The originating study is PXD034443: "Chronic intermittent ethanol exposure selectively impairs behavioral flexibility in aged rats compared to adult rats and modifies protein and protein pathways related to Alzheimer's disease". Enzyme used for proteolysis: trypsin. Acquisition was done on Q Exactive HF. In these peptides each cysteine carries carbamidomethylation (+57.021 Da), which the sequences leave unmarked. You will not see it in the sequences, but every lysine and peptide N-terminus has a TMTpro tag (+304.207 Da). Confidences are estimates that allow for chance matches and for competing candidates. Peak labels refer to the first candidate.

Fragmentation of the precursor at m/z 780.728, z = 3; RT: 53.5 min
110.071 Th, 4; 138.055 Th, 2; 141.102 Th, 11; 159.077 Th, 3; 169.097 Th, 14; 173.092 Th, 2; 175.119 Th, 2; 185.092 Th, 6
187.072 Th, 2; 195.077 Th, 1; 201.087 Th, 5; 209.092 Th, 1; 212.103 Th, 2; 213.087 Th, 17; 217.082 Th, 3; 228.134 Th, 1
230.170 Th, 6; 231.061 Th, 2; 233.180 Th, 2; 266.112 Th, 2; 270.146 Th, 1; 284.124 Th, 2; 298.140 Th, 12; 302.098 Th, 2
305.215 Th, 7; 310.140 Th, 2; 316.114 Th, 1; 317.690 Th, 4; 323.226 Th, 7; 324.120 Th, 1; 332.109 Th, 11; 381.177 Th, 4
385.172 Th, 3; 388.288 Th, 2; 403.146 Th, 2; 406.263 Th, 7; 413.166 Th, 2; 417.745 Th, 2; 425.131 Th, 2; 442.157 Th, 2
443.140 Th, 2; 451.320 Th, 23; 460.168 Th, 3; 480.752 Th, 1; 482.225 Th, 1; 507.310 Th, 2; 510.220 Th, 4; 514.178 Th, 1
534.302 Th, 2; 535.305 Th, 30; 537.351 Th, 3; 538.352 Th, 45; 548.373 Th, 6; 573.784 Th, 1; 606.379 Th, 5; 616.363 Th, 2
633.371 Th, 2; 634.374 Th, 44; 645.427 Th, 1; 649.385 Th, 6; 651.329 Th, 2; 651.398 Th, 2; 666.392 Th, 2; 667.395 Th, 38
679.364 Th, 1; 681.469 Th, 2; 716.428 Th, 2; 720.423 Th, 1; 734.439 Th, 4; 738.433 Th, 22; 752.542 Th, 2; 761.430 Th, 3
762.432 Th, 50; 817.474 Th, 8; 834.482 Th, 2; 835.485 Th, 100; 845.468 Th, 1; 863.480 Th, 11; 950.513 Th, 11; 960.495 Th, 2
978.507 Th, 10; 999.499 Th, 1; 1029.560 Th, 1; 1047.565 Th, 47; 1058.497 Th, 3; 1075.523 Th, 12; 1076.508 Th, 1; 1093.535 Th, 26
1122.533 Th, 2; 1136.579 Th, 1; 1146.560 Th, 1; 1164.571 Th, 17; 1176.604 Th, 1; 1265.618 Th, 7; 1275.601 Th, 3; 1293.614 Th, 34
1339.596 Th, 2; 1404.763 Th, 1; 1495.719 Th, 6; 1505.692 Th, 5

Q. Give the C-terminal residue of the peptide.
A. K = lysine.

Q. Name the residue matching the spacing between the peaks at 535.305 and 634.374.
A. The gap equals 99.069 and corresponds to valine (V), which has a residue mass of 99.068.

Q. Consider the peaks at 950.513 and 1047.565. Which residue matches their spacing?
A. The residue mass of proline (P) is 97.053, which matches the gap of 97.052.

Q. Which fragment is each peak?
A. 141.102 (internal-PA-CO), 159.077 (internal-DA-CO), 169.097 (internal-PA), 173.092 (internal-AE-CO), 185.092 (internal-PD-CO), 187.072 (internal-DA), 201.087 (internal-AE), 213.087 (internal-PD), 217.082 (internal-TD), 228.134 (internal-VQ), 231.061 (internal-DD), 284.124 (internal-DPA), 298.140 (internal-AEP), 302.098 (internal-DDA), 305.215 (whole tag), 310.140 (internal-PDP), 316.114 (internal-DAE), 332.109 (internal-TDD), 381.177 (internal-PDPA), 385.172 (internal-PAES), 403.146 (internal-TDDA), 406.263 (b1), 413.166 (internal-DAEP), 451.320 (y1), 460.168 (internal-QTDD), 507.310 (a2), 510.220 (internal-PDPAE), 535.305 (b2), 538.352 (y2), 606.379 (a3), 616.363 (b3-H2O), 634.374 (b3), 649.385 (y3-H2O), 667.395 (y3), 720.423 (y4-H2O), 734.439 (a4), 738.433 (y4), 762.432 (b4), 817.474 (y5-H2O), 835.485 (y5), 845.468 (b5-H2O), 863.480 (b5), 950.513 (y6), 960.495 (b6-H2O), 978.507 (b6), 1029.560 (y7-H2O), 1047.565 (y7), 1075.523 (b7-H2O), 1076.508 (b7-NH3), 1093.535 (b7), 1136.579 (a8), 1146.560 (b8-H2O), 1164.571 (b8), 1176.604 (y8), 1265.618 (a9), 1275.601 (b9-H2O), 1293.614 (b9), 1505.692 (b11)

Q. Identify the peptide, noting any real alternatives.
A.
1) TEVQTDDAEPDPAESK: very high, 99%

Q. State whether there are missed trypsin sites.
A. None.

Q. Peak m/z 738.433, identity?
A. m/z: 738.433 | Ion: y4 | Description: the last 4 residues (AESK), charge 1+

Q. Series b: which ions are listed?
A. b1, b2, b3, b4, b5, b6, b7, b8, b9 and b11.